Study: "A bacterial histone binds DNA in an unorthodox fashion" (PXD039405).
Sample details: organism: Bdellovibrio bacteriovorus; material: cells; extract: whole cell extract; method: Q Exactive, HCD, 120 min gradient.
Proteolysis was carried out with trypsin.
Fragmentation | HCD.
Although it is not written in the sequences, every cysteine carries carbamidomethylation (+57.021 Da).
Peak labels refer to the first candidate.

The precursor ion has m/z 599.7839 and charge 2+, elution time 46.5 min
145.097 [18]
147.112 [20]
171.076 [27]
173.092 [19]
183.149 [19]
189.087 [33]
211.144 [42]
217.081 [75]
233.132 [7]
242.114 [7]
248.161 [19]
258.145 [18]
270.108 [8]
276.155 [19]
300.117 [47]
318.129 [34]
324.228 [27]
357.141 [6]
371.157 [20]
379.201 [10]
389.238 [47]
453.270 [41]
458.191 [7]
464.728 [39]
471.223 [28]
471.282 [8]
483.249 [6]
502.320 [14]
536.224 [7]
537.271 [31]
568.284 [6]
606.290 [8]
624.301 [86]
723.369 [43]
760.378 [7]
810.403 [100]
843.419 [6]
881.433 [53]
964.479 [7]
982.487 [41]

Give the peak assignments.
y1 = 147.112, y2 = 248.161, y3 = 379.201, y5 = 537.271, y6 = 624.301, y7 = 723.369, y8 = 810.403, y9 = 881.433, y10 = 982.487, b2 = 217.081, b3 = 318.129, y6-H2O = 606.290, y10-H2O = 964.479, b3-H2O = 300.117, b4-H2O = 371.157, b5-H2O = 458.191, a2 = 189.087, TA-CO internal = 145.097, TA internal = 173.092, ASV internal = 258.145

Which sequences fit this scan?
TDTASVSGTMTK
Est. probability: 0.99

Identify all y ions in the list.
y1, y2, y3, y5, y6, y7, y8, y9 and y10.

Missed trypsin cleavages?
The peptide contains none.

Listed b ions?
b2 and b3.

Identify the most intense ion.
m/z 810.403 is identified as y8, representing the last 8 residues (SVSGTMTK), charge 1+.